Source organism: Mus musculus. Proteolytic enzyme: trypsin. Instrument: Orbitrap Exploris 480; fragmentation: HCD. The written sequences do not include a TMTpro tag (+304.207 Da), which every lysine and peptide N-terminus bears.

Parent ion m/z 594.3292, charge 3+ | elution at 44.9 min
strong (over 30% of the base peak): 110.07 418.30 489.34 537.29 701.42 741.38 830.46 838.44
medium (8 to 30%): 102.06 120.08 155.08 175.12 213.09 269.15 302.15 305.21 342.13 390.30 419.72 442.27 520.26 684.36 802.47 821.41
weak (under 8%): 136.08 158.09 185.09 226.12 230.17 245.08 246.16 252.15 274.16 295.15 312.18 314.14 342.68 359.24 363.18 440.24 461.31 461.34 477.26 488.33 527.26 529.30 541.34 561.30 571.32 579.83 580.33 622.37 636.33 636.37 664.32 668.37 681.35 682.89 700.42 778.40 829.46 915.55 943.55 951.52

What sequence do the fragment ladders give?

Converting the precursor at m/z 594.3292 (3+) to neutral mass gives 1779.966 Da.

y series, read from the C-terminus, starting from water plus a proton (19.018):
y1 175.12: +156.10 = R
y2 312.18: +137.06 = H
y3 440.24: +128.06 = Q
y4 537.29: +97.05 = P
y5 684.36: +147.07 = F
y6 741.38: +57.02 = G
y7 838.44: +97.06 = P
y8 951.52: +113.08 = L/I
Delta (MH+ - last y): 829.45 = unidentified residues

With a proton (1.007) as the starting point, the b ladder from the N-terminus reads:
b1 418.30: +417.29 = L/I with the terminal +304.21
b2 489.34: +71.04 = A
b4 701.42: +212.08 = a gap that fits D + P (order open)
b5 830.46: +129.04 = E
b6 943.55: +113.09 = L/I

So far the sequence reads LA[212.08 Da]ELPGFPQHR, with masses in place of the unread parts. Leu and Ile weigh the same, so both are written L.

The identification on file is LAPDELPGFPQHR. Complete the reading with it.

The gap of 212.08 is PD, calculated 212.080.
Peptide mass: 1779.959 Da (calculated).

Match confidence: secure
Matched peaks: imm. E 102.06, imm. H 110.07, imm. F 120.08, PG internal 155.08, y1-NH3 158.09, y1 175.12, PD-CO internal 185.09, PD internal 213.09, PQ internal 226.12, DE internal 245.08, y4++ 269.15, y2-NH3 295.15, PGF internal 302.15, cleaved tag 305.21, y2 312.18, PDE internal 342.13, y5++ 342.68, PQH internal 363.18, a1 390.30, b1 418.30, y7++ 419.72, y3 440.24, a2 461.34, b2 489.34, y4-NH3 520.26, PGFPQ internal 527.26, y4 537.29, PGFPQH internal 664.32, y5 684.36, b4 701.42, y6 741.38, a5 802.47, y7-NH3 821.41, b5 830.46, y7 838.44, a6 915.55, b6 943.55, y8 951.52